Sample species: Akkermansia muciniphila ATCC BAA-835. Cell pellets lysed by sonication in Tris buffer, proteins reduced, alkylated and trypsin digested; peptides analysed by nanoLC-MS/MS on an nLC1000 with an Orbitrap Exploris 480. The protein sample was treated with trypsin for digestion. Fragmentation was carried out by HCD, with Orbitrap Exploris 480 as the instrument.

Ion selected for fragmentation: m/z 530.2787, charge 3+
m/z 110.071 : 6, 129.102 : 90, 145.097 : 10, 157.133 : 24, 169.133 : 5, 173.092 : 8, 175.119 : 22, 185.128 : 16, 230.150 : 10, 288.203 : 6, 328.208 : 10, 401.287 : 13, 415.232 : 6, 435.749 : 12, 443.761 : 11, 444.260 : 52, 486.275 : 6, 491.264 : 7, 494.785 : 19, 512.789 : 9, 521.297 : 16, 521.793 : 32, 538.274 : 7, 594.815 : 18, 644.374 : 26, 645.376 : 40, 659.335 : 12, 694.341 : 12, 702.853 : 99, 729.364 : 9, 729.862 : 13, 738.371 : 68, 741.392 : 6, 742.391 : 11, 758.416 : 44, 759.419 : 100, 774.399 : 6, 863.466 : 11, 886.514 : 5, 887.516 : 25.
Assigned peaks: 702.853: y11^2 | 738.371: y12^2 | 157.133: a2 | 175.119: y1 | 594.815: y9^2 | 185.128: b2 | 729.862: y12-NH3^2 | 659.335: y10^2 | 694.341: y11-NH3^2 | 729.364: y12-H2O^2 | 538.274: y8^2 | 110.071: Imm-H
Call: LASEIQRTTNHYR 0.99
Mods: none
Molecular formula: C67H109N23O22
Share of listed intensity explained: 34%
Bond coverage: 6 of 12
From protein: Cell division protein FtsA (Amuc_1101, B2UR42)
Residues: 247-259
Species: Akkermansia muciniphila
Measured neutral mass: 1587.814 Da